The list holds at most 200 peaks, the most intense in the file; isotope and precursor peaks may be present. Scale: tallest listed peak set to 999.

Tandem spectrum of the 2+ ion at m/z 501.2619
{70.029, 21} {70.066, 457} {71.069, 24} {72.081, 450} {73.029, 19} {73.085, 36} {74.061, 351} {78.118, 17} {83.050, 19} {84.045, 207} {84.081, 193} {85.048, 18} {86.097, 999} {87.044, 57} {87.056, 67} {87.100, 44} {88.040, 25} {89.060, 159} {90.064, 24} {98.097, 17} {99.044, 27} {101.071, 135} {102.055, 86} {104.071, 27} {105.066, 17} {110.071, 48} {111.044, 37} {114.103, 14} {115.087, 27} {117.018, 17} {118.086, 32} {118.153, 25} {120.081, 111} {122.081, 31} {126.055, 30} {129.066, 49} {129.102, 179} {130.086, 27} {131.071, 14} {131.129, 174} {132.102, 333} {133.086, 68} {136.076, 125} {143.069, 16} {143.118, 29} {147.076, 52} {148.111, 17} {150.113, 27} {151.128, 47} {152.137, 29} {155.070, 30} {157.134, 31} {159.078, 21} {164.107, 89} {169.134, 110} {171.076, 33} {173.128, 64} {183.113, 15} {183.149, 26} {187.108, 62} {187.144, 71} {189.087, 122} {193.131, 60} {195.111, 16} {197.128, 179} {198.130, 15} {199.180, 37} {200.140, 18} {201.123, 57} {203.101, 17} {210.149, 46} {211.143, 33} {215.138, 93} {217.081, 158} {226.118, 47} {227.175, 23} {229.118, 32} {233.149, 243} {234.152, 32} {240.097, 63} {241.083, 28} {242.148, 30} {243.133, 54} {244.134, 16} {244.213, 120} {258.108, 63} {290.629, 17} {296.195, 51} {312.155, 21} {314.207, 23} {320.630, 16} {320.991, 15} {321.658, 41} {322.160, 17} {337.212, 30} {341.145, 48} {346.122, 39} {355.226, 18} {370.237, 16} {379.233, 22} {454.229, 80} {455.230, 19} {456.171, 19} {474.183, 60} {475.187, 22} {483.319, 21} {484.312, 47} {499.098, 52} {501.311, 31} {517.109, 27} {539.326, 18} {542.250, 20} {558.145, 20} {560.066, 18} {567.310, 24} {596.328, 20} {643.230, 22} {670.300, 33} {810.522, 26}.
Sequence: SEEQPVVTL, probability 98%
Formula: C43H72N10O17
Calculated mass: 1000.5077 Da
Mass error: +1.6 ppm
Explained intensity: 51%
Bond coverage: 6 of 8
From protein: Nuclear autoantigenic sperm protein (NASP, P49321)
Location: 278-286
Taxon: Homo sapiens
Stretches of unproven order: S1-E2, P5-V6
What each peak is:
y1 132.10
y2 233.15
b2 217.08
b3 346.12
b4 474.18
b6 670.30
y2-H2O 215.14
y3-H2O 314.21
b4-H2O 456.17
a2 189.09
int(PVV) 296.20
int(EQPV) 454.23
imm P 70.07
imm V 72.08
imm T 74.06
imm E-H2O 84.05
imm L/I 86.10
imm Q 101.07
imm E 102.06
imm P M+1 71.07
imm V M+1 73.09
imm E-H2O M+1 85.05
imm L/I M+1 87.10
y2 M+1 234.15
int(EQPV) M+1 455.23
b4 M+1 475.19

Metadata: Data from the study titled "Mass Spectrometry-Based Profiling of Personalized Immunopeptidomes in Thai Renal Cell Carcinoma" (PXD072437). Sample species: Homo sapiens. Recorded for this sample: material: kidney tumour tissue; clinical group: renal cell carcinoma; extract: HLA class I immunopeptides (W6/32 immunoprecipitation); fraction: 2. Sample preparation did not include digestion with a protease. Spectrometer: Q Exactive HF.